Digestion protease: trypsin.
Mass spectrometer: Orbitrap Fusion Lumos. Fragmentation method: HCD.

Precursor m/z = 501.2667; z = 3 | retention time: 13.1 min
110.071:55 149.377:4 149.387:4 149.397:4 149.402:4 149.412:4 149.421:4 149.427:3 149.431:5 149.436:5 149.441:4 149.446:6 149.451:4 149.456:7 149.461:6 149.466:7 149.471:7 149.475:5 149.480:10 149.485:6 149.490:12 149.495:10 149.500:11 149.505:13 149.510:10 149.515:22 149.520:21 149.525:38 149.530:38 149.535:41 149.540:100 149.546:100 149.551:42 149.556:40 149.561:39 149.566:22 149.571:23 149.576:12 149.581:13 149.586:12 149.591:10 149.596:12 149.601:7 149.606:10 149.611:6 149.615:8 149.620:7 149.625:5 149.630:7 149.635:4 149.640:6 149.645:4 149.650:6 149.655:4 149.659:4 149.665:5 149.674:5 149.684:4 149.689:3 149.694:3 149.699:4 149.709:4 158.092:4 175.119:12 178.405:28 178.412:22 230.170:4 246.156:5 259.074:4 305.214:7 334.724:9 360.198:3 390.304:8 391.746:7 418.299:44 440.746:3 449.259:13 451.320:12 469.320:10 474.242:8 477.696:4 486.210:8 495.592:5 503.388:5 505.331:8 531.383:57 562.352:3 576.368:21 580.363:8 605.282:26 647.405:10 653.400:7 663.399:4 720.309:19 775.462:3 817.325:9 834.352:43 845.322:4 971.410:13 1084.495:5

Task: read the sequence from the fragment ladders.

In neutral form, the 3+ precursor at m/z 501.2667 has a mass of 1500.778 Da.

y ladder (C-terminus first), start = water + proton (19.018):
y1 175.119: +156.101 = R
y2 246.156: +71.037 = A
y3 360.198: +114.042 = N
y4 474.242: +114.044 = N
y5 605.282: +131.040 = M
y6 720.309: +115.027 = D
y7 834.352: +114.043 = N
y8 971.410: +137.058 = H
y9 1084.495: +113.085 = L/I
Remainder from the last y ion to MH+: 417.29 = L/I with the terminal +304.21

b ladder (N-terminus first), start = proton (1.007):
b1 418.299: +417.292 = L/I with the terminal +304.21
b2 531.383: +113.084 = L/I

Peptide matched to the spectrum: (tmtpro)-LLHNDMNNAR, computed mass 1500.779 Da. The masses do not tell L from I, so that choice is not read from the ladders.

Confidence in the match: confident, 99%
Fragment annotation:
H immonium 110.071
y1-NH3 158.092
y1 175.119
y2 246.156
cleaved tag 305.214
b3²⁺ 334.724
y3 360.198
a1 390.304
b4²⁺ 391.746
b1 418.299
b5-NH3²⁺ 440.746
b5²⁺ 449.259
y4 474.242
y8-NH3²⁺ 477.696
y8²⁺ 486.210
precursor-NH3³⁺ 495.592
a2 503.388
b2 531.383
y5 605.282
y6 720.309
y7-NH3 817.325
y7 834.352
y8 971.410
y9 1084.495